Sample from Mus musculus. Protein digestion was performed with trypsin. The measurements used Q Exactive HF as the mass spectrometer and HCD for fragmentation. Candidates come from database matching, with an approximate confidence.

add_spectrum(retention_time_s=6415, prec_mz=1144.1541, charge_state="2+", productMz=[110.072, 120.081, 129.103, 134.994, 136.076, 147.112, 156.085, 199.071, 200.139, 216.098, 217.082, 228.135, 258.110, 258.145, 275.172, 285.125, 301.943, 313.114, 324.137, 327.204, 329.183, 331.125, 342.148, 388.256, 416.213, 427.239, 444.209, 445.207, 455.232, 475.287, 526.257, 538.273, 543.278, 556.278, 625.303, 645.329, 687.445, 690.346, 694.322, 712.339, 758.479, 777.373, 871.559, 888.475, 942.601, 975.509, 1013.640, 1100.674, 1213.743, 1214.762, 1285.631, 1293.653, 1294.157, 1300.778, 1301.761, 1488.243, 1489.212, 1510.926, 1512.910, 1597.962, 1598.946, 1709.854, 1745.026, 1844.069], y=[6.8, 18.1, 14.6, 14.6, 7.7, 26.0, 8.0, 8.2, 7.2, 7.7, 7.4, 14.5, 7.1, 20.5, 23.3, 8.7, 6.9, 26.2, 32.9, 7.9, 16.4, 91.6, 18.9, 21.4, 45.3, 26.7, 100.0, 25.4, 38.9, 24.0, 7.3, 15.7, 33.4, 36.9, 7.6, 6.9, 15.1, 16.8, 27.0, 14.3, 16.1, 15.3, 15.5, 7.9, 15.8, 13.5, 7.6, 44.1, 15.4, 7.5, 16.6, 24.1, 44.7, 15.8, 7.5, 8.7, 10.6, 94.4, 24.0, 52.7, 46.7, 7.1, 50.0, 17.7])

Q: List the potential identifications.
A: DTNIVFSPLSISAALALVSLGAK 90%; alternatively DTNIVFSPLSISAALAIVSLGAK 10%
These differ only by I and L, which have the same mass.

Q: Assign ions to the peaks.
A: {"444.209": "b4", "1510.926": "y16", "331.125": "b3", "1597.962": "y17", "1745.026": "y18", "416.213": "a4", "1100.674": "y12", "543.278": "b5", "313.114": "b3-H2O", "147.112": "y1", "475.287": "y5", "275.172": "y3", "388.256": "y4", "258.145": "y3-NH3", "120.081": "F immonium", "1844.069": "y19", "690.346": "b6", "329.183": "int(TNI)", "758.479": "y8", "1300.778": "y14", "942.601": "y10", "871.559": "y9", "1213.743": "y13", "777.373": "b7", "687.445": "y7", "129.103": "y1-H2O", "228.135": "int(NI)", "199.071": "b2-H2O", "327.204": "int(NIV)", "216.098": "int(TN)", "1013.640": "y11", "217.082": "b2", "526.257": "b5-NH3", "200.139": "y2-H2O"}